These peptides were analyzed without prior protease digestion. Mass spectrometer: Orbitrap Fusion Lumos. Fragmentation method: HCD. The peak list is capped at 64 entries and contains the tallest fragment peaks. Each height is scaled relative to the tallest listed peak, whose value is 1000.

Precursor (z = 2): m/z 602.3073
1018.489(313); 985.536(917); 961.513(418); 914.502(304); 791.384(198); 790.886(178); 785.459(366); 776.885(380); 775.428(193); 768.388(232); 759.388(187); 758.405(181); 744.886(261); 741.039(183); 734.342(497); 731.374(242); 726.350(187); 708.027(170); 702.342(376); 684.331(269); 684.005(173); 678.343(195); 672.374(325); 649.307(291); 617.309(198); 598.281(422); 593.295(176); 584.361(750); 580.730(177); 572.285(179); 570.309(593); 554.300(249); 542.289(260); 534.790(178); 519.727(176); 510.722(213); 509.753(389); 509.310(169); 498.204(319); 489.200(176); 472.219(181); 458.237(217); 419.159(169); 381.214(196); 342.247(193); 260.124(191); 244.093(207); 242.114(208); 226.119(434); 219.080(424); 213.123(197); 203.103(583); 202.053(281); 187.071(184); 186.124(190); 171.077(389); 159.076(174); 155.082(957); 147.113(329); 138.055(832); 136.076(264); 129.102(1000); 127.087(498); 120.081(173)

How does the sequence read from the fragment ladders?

The precursor ion (m/z 602.3073, charge 2+) has a neutral mass of 1202.600 Da.

Start at 19.018 (water plus a proton) and follow the y series from the C-terminus:
y1 147.113: +128.095 = K
y3 381.214: +234.101 = a gap that may be A + Y, or F + S, or H + P (this step gives no order)
y4 509.310: +128.096 = K
y5 672.374: +163.064 = Y
y6 785.459: +113.085 = L/I
y7 914.502: +129.043 = E
y8 985.536: +71.034 = A
Spacing between the final y ion and MH+: 218.07 = a gap that may be A + M(+15.99), or M + S (this step gives no order)

b series (read from the N-terminus; start 1.007, a proton):
b2 219.080: +218.073 = a gap that may be A + M(+15.99), or M + S (this step gives no order)
b4 419.159: +200.079 = a gap that may be A + E, or C + P (this step gives no order)

So far the sequence reads <218.073>AELYK<234.101>K, with masses in place of the unread parts. Any L could be I.

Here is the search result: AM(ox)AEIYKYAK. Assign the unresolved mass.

Gap 218.073 -> AM(ox) (218.073)
Gap 234.101 -> YA (234.100)
Its calculated mass is 1202.601 Da, and the precursor gives 1202.600.

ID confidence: secure
Ion assignments:
ion	m/z
y(1)-H2O	129.102
b(2)-CH4SO	155.082
y(8)	985.536
parent-CH4SO++	570.309
b(3)-CH4SO	226.119
b(2)	219.080
y(6)	785.459
y(1)	147.113
y(5)	672.374
y(7)	914.502
imm. Y	136.076
y(3)	381.214
y(4)	509.310
b(4)	419.159